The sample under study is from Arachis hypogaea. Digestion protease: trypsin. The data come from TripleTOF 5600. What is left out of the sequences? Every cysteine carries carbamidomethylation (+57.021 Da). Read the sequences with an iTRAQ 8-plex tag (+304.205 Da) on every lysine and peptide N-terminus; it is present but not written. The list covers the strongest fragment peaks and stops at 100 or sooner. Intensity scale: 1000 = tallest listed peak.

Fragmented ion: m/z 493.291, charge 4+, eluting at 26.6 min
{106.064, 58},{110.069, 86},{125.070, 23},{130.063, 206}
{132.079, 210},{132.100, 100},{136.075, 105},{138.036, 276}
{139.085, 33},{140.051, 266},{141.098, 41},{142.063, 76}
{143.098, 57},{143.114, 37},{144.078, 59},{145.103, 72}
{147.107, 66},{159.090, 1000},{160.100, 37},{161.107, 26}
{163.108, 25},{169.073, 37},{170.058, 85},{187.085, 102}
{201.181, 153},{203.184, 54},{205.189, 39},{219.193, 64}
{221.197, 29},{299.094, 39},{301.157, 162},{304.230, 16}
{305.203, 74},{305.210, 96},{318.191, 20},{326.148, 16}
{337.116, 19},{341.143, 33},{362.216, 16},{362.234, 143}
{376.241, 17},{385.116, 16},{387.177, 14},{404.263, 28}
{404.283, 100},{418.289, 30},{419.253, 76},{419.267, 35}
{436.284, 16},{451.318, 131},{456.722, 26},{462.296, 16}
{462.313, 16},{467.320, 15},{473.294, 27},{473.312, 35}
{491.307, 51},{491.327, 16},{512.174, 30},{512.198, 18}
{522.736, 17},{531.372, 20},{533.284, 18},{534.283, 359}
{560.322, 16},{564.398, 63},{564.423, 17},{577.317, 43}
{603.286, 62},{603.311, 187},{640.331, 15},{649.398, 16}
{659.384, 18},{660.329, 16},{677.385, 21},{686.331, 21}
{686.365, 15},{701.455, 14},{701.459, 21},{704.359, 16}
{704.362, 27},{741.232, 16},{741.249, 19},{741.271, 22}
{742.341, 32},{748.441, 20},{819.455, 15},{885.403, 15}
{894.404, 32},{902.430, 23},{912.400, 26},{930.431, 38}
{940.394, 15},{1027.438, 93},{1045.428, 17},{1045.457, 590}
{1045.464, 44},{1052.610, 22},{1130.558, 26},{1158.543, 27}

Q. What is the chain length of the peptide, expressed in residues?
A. Length: 12 residues.

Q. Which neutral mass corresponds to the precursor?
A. First m/z − 1.00728, then × 4: 1969.135 Da.

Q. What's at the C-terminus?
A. The residue is lysine (K).

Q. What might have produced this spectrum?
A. VSWAAVYSTHLK [confident]

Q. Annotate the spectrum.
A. 110.069 imm H, 136.075 imm Y, 159.090 imm W, 305.210 cleaved tag, 404.283 b1, 451.318 y1, 473.294 b2-H2O, 491.307 b2, 564.398 y2, 649.398 a3, 659.384 b3-H2O, 677.385 b3, 701.459 y3, 748.441 b4, 819.455 b5, 1052.610 y6

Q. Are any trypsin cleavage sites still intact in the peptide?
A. There are none.

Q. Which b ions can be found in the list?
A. b1, b2, b3, b4 and b5.

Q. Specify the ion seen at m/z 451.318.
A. For m/z 451.318, the assignment is y1: the last residue (K), charge 1+.

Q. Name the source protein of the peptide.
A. Dipeptidylpeptidase IV N-terminal domain-containing protein (Ahy_A08g038268, A0A445BT13), residues 181 to 192 (not unique: other genes encoding it, 1).